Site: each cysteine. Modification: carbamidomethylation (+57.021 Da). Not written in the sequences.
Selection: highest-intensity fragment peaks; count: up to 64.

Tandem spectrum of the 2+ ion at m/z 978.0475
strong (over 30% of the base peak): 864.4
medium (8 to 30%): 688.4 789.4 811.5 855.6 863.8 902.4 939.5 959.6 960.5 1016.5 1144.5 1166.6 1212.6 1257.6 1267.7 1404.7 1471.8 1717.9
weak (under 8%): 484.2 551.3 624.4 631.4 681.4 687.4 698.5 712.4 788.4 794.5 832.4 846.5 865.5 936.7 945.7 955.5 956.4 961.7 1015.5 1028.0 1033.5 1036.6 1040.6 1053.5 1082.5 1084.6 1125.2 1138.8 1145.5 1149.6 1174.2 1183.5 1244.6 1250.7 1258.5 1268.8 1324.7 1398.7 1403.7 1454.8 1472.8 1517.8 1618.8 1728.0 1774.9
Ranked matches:
1) NIPLLFLQNITGFM(+15.99)VGR(+6.02) [very high, 99%]
Calculated monoisotopic mass: 1954.0806 Da; Intensity explained: 71%; Bonds covered: 14 of 16; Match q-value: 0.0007
Peak assignments:
484.2  y_4
631.4  y_5
688.4  y_6
789.4  y_7
902.4  y_8
1016.5  y_9
1144.5  y_10
1257.6  y_11
1404.7  y_12
1517.8  y_13
1728.0  y_15
864.4  y_15++
551.3  b_5
698.5  b_6
811.5  b_7
939.5  b_8
1053.5  b_9
1166.6  b_10
1267.7  b_11
1324.7  b_12
1471.8  b_13
1618.8  b_14
1717.9  b_15
1774.9  b_16
855.6  y_15-H2O++
681.4  b_6-NH3
794.5  b_7-NH3
1036.6  b_9-NH3
1149.6  b_10-NH3
1250.7  b_11-NH3
1454.8  b_13-NH3
1145.5  y_10 iso1
1258.5  y_11 iso1
1268.8  b_11 iso1
1472.8  b_13 iso1

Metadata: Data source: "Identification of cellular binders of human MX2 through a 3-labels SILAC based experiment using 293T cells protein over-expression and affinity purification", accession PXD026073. The sample material stems from Homo sapiens. The study searches for cellular proteins that bind the interferon-induced antiviral protein MX2 in human 293T cells. Tagged MX2, MX1, the MX2 R11-13A mutant, GFP or GFP fused to the MX2 amino-terminal domain, or empty vector were over-expressed in cells labelled by 3-plex SILAC, affinity purified, pooled and compared by binding protein ratios. Sample conditions: strain: 293T; material: cell lysate; extract: streptavidin affinity purification. Enzyme: trypsin. Acquisition was done on LTQ Orbitrap Velos. Fragment tolerance: 0.5 m/z.